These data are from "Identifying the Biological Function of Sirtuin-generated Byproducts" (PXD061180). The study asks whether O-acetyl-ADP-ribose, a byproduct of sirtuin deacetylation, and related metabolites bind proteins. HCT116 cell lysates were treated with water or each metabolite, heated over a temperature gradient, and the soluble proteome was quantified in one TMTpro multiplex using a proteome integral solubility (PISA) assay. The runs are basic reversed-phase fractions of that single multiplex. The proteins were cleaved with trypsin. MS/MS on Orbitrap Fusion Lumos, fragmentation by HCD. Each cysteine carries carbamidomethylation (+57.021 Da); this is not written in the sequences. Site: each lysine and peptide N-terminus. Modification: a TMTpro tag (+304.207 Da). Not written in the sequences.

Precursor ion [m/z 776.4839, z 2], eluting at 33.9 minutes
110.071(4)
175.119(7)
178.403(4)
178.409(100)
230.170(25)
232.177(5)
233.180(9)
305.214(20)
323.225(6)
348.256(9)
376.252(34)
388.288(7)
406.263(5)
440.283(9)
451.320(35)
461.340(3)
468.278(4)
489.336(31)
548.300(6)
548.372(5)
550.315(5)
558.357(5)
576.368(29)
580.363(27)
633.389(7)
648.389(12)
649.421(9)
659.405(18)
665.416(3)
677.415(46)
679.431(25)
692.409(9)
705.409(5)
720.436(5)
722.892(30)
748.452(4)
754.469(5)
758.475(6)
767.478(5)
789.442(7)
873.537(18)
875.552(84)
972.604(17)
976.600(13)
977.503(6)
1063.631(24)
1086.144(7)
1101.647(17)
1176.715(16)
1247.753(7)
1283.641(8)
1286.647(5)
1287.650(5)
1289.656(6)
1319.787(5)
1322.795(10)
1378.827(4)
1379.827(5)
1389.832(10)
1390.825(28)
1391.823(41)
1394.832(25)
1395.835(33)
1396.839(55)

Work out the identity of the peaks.
intact tag at 305.214; a1 at 348.256; b1 at 376.252; y1 at 451.320; a2 at 461.340; b2 at 489.336; a3 at 548.372; b3-H2O at 558.357; b3 at 576.368; y2 at 580.363; a4 at 649.421; b4-H2O at 659.405; b4 at 677.415; y3 at 679.431; precursor-H2O^2 at 767.478; b6 at 873.537; y5 at 875.552; b7 at 972.604; y6 at 976.600; y7 at 1063.631; b8 at 1101.647; y8 at 1176.715

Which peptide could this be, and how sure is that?
  ALSTPVVEK | confident

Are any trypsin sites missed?
Count: 0.

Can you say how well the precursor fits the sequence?
That is an error of +0.2 ppm, since the calculated m/z is 776.4837.

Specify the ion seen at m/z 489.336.
Peak at m/z 489.336, assigned b2: the first 2 residues (AL), charge 1+.